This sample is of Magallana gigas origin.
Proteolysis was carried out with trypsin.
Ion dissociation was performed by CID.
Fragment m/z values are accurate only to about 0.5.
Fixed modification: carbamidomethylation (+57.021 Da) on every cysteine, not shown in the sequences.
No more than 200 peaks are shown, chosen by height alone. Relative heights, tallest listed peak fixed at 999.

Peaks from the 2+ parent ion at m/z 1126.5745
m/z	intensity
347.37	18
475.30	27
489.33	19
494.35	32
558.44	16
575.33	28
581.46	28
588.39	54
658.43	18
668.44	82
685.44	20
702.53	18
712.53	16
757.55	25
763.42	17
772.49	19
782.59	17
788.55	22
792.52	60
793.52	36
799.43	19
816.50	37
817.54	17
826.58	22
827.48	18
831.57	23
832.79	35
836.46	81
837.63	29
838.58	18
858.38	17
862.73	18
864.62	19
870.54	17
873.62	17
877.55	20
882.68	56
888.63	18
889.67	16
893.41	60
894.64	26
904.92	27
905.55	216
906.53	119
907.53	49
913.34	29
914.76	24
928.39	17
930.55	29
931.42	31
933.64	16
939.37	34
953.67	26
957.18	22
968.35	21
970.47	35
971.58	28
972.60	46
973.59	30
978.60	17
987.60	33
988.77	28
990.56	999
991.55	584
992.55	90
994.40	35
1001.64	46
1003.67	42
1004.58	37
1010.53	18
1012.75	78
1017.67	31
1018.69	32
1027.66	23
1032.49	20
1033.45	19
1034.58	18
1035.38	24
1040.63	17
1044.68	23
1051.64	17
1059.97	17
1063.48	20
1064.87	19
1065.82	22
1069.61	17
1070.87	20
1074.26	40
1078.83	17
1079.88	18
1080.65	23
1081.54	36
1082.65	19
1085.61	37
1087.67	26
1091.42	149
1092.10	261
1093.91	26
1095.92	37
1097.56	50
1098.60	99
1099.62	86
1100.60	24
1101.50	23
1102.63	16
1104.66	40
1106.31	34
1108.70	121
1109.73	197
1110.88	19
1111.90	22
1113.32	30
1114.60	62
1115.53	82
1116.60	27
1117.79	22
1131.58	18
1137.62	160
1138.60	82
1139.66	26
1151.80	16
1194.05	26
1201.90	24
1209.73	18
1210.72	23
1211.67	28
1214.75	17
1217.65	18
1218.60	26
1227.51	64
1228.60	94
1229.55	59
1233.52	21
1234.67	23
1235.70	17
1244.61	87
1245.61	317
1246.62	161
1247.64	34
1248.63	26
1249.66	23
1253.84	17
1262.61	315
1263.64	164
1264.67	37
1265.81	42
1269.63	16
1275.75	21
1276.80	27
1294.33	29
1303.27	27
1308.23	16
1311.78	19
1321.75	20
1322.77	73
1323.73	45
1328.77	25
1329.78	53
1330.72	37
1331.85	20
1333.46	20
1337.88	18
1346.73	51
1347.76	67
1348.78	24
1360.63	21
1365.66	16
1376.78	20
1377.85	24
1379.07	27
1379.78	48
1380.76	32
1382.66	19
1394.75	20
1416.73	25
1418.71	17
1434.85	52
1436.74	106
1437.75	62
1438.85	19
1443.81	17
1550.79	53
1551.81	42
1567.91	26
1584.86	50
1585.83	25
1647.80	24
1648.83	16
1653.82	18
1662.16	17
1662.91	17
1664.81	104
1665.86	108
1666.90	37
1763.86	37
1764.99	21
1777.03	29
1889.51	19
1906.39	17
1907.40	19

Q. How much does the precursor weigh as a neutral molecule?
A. 2251.134 Da, calculated as (m/z − 1.00728) × 2.

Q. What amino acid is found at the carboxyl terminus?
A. The residue is lysine (K).

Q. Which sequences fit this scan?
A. IDFLVNNGGGQFPGPASSFSLK
Estimated confidence: 99%

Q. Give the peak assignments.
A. y4 (494.35), y5 (581.46), b5 (588.39), y6 (668.44), b7 (816.50), b7 isotope (817.54), y8 (836.46), y8 isotope (837.63), y9 (893.41), b9 (930.55), b10-NH3 (970.47), b10-NH3 isotope (971.58), y10-H2O (972.60), b10 (987.60), y10 (990.56), y10 isotope (991.55), b11-H2O (1097.56), b11-NH3 (1098.60), b11-NH3 isotope (1099.62), b11 (1115.53), b11 isotope (1116.60), y11 (1137.62), y11 isotope (1138.60), a12 (1234.67), b12-H2O (1244.61), b12-NH3 (1245.61), b12-NH3 isotope (1246.62), b12 (1262.61), b12 isotope (1263.64), y13 (1322.77), y13 isotope (1323.73), y14 (1379.78), y14 isotope (1380.76), b14 (1416.73), y15 (1436.74), y15 isotope (1437.75), y16 (1550.79), y16 isotope (1551.81), b16 (1584.86), b16 isotope (1585.83), y17-NH3 (1647.80), y17-NH3 isotope (1648.83), y17 (1664.81), y17 isotope (1665.86), y18 (1763.86), y18 isotope (1764.99)

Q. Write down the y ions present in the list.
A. y4, y5, y6, y8, y9, y10, y11, y13, y14, y15, y16, y17 and y18.